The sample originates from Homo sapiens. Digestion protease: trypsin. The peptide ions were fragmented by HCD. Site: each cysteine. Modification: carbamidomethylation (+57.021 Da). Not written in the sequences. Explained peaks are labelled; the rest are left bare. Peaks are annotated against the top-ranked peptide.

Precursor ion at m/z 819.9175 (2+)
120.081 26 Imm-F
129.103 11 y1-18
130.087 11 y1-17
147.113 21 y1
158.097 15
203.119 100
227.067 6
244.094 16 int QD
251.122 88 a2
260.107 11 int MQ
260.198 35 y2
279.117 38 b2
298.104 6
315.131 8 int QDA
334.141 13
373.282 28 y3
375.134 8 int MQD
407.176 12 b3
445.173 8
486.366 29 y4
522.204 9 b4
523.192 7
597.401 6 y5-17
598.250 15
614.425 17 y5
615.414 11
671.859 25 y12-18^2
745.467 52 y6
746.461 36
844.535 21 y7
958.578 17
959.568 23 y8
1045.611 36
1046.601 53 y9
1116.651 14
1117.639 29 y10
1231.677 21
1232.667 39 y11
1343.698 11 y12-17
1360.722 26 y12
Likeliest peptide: FMQDASDVMQLLLK (prob. 60%); else FMQDASN[Deamidated]VMQLLLK (prob. 25%)
Observed mass: 1637.820 Da